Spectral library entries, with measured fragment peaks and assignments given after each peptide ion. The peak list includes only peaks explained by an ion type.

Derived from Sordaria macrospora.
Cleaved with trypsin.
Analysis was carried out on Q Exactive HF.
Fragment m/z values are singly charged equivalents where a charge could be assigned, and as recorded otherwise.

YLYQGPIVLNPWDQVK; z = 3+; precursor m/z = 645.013
136.076	30	Imm-Y
147.113	5	y1
183.149	6	internal PI-CO
211.144	3	internal PI
228.135	8	internal LN
244.093	4	internal DQ
249.160	22	a2
268.165	4	internal GPI
277.155	12	b2
292.130	8	internal YQ
356.231	3	y3-H2O
357.215	6	y3-NH3
374.242	5	y3
399.167	10	internal PWD
489.268	16	y4
527.225	13	internal PWDQ
608.275	4	b5-NH3
625.298	6	b5
626.294	13	internal PWDQV
675.348	14	y5
772.400	100	y6
807.437	7	a7
835.434	14	b7
886.443	19	y7
934.506	6	b8
999.527	10	y8
Certainty: 99%

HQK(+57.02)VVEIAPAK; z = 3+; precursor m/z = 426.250
110.072	32	Imm-H
129.103	34	y1-H2O
130.087	27	y1-NH3
141.103	17	internal AP-CO
147.113	37	y1
169.098	18	internal AP
217.611	7	b3-NH3++
218.150	14	y2
229.118	7	internal VE
266.125	16	b2
315.203	100	y3
386.241	40	y4
451.242	18	b3
499.326	18	y5
522.316	72	a4
533.287	15	b4-NH3
550.311	38	b4
610.358	9	y6-H2O
621.384	42	a5
628.372	22	y6
632.349	13	b5-NH3
649.378	19	b5
727.436	12	y7
750.427	12	a6
761.394	12	b6-NH3
778.422	73	b6
863.512	12	a7
874.481	7	b7-NH3
891.507	24	b7
962.545	18	b8
1276.744	13	precursor
Certainty: 85%

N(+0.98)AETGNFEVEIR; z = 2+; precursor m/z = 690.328
102.056	24	Imm-E
120.081	29	Imm-F
159.077	88	a2
175.119	55	y1
187.072	69	b2
213.087	18	internal ET-H2O
231.098	11	internal ET
288.119	12	a3
288.203	48	y2
316.114	27	b3
417.246	34	y3
516.315	42	y4
645.361	49	y5
792.427	52	y6
906.470	30	y7
963.491	100	y8
1064.538	85	y9
1175.563	10	y10-H2O
1193.576	15	y10
Certainty: 98%